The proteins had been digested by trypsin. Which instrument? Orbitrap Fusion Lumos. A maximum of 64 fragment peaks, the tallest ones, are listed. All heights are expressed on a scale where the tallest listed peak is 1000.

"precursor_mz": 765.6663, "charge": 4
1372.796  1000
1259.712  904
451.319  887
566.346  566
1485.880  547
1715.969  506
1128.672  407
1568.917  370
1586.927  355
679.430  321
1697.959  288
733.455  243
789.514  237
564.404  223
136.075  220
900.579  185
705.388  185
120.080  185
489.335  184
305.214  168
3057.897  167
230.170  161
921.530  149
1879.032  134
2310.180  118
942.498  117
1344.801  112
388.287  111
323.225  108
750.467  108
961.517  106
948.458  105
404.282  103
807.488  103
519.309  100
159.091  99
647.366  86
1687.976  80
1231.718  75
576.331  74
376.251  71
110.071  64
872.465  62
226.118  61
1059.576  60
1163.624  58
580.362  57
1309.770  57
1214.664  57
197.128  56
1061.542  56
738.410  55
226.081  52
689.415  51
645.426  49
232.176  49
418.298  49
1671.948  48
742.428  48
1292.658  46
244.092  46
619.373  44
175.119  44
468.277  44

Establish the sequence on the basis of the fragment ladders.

Precursor m/z = 765.6663, charge = 4+, neutral mass = 3058.636 Da.

y series, read from the C-terminus, starting from water plus a proton (19.018):
y1 451.319: +432.301 = K(+304.21)
y2 566.346: +115.027 = D
y3 679.430: +113.084 = L/I
y4 750.467: +71.037 = A
y5 807.488: +57.021 = G
y6 921.530: +114.042 = N
Mass difference, last y ion to MH+: 2138.11 = an unresolved gap

b series read N-terminus first; origin at a proton (1.007):
b1 468.277: +467.270 = Y with the terminal +304.21
b2 900.579: +432.302 = K(+304.21)
b4 1128.672: +228.093 = tentatively D + L/I, or E + V, or M + P, or N + N, order unknown
b5 1259.712: +131.040 = M
b6 1372.796: +113.084 = L/I
b7 1485.880: +113.084 = L/I
b8 1586.927: +101.047 = T
b9 1715.969: +129.042 = E
b10 1879.032: +163.063 = Y
b 2310.180: +431.148 = an unresolved gap

The complement of y 921.530 lies 260.09 from b 1879.032: tentatively E + M, order unknown

Putting the steps together: (+304.21)-YK(+304.21)[gap 228.093]MLLTEY[gap 260.09]NGALDK(+304.21). This is not a full sequence. I and L are not distinguished.

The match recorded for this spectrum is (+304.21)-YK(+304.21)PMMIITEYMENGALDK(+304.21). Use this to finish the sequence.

PM weighs 228.093, for the gap of 228.093.
ME weighs 260.083, for the gap of 260.09.
Calculated mass 3058.636 Da; observed 3058.636 Da.

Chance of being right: 99%
Peak assignments:
m/z 136.075: Imm-Y
m/z 226.081: internal EN-H2O
m/z 244.092: internal EN
m/z 305.214: tag ion
m/z 451.319: y1
m/z 468.277: b1
m/z 566.346: y2
m/z 679.430: y3
m/z 750.467: y4
m/z 807.488: y5
m/z 900.579: b2
m/z 921.530: y6
m/z 1061.542: b12-NH3^2+
m/z 1128.672: b4
m/z 1231.718: a5
m/z 1259.712: b5
m/z 1344.801: a6
m/z 1372.796: b6
m/z 1485.880: b7
m/z 1568.917: b8-H2O
m/z 1586.927: b8
m/z 1687.976: a9
m/z 1697.959: b9-H2O
m/z 1715.969: b9
m/z 1879.032: b10
m/z 2310.180: b14